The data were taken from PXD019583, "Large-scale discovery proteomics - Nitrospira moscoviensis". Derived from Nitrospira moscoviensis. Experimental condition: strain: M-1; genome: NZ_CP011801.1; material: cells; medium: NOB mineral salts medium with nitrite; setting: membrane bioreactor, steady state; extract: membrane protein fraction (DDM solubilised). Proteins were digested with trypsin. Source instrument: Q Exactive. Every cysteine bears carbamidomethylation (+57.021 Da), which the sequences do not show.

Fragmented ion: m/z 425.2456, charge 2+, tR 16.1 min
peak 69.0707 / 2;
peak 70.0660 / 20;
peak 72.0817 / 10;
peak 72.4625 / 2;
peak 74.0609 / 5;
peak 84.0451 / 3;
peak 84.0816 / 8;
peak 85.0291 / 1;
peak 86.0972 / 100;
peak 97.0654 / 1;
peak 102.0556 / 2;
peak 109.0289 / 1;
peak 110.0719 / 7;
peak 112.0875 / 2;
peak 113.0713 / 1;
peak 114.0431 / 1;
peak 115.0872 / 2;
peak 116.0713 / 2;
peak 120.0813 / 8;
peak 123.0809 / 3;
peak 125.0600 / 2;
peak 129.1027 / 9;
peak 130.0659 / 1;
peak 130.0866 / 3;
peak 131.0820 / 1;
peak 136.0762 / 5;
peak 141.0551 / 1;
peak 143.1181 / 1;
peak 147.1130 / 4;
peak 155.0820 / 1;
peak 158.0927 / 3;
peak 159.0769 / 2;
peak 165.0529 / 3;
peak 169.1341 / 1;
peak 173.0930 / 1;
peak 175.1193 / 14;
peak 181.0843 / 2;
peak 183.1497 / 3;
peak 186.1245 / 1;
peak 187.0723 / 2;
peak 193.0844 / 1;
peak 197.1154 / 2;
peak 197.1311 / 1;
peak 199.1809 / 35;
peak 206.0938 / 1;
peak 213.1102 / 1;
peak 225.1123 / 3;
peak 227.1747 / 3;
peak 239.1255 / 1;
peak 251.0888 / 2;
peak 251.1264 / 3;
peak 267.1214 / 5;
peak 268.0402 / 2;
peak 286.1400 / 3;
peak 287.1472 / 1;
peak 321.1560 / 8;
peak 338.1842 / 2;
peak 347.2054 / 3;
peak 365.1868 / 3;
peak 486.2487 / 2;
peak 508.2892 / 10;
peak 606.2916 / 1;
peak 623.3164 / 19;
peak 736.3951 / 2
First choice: LIDAVYR
Conf.: almost certain
PTMs: none
Share of listed intensity explained: 62%
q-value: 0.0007
Measured neutral mass: 848.477 Da
Assigned peaks: 72.0817 V immonium, 86.0972 L/I immonium, 112.0875 R-NH3 immonium, 136.0762 Y immonium, 158.0927 y1-NH3, 159.0769 int. DA-CO, 175.1193 y1, 187.0723 int. DA, 199.1809 a2, 227.1747 b2, 286.1400 int. DAV, 321.1560 y2-NH3, 338.1842 y2, 508.2892 y4, 606.2916 y5-NH3, 623.3164 y5, 736.3951 y6